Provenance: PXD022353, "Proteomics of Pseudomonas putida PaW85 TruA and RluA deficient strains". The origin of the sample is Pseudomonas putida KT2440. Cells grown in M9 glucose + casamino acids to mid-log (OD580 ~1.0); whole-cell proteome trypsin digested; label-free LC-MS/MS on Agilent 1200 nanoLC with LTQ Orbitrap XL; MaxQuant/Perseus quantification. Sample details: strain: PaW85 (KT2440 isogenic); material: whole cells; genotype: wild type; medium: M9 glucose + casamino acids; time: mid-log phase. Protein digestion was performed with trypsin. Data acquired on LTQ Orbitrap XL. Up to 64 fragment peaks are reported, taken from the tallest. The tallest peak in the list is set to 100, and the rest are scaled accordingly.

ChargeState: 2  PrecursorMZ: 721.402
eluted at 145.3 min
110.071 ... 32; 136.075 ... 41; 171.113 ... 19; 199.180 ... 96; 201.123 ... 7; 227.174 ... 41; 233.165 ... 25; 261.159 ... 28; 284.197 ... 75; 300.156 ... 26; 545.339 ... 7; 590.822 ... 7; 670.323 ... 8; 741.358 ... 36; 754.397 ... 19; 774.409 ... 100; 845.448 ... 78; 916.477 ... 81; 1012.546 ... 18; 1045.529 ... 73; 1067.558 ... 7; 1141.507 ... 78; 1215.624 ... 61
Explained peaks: y5 (545.339); y8 (774.409); y9 (845.448); y10 (916.477); y11 (1045.529); y13 (1215.624); b2 (227.174); b3 (284.197); a2 (199.180); IG internal (171.113); GLE internal (300.156)
Peptide: LIGLEAAGGDAIVSR
Reliability: 75%
Close rivals: LIGLEAAGGDALVSR (25%)
I/L variants: identical fragment masses.
Neutral mass: 1440.789 Da